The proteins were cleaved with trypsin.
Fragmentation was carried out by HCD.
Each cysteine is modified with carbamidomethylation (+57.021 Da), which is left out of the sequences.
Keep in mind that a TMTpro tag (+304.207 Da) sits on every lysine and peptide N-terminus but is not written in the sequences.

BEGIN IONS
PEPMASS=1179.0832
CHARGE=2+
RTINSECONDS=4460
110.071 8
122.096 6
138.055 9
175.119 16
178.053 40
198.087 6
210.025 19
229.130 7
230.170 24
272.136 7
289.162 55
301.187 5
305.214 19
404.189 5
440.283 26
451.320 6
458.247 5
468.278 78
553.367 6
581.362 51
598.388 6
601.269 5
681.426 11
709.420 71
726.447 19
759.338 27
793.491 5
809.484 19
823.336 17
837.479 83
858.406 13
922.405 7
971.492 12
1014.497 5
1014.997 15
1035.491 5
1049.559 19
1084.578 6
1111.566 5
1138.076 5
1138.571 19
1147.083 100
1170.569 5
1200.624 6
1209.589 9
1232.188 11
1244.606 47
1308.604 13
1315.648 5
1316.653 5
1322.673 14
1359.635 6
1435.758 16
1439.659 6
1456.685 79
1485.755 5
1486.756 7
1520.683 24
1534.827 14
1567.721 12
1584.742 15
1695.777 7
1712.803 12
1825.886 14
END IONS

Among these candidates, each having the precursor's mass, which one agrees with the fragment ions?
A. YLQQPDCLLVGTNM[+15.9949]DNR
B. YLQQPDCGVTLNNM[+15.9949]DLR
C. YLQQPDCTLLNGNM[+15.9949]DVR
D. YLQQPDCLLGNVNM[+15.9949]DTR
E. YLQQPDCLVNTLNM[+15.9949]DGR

Best fit: A
b and y ions with a match: 17 for A, 9 for B, 9 for C, 13 for D and 11 for E.

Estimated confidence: almost certain, 99%
Fragment matches: prec-CH4SO²⁺ (1147.08), b4 (837.48), y13-CH4SO (1456.69), b1 (468.28), b3 (709.42), y2 (289.16), b2 (581.36), y11-CH4SO (1244.61), y7-CH4SO (759.34), a1 (440.28), y13 (1520.68), b6 (1049.56), a4 (809.48), tag ion (305.21), y7 (823.34), y1 (175.12), b9 (1435.76), y14-CH4SO (1584.74), b8 (1322.67), b10 (1534.83), y16-CH4SO (1825.89), y11 (1308.60), y8-CH4SO (858.41), y9-CH4SO (971.49), y15-CH4SO (1712.80), a3 (681.43), b7 (1209.59), y8 (922.41), y2-NH3 (272.14), a2 (553.37), y12-CH4SO (1359.64), y10-CH4SO (1084.58), prec-NH3²⁺ (1170.57), y9 (1035.49), y5-CH4SO (601.27), y3 (404.19)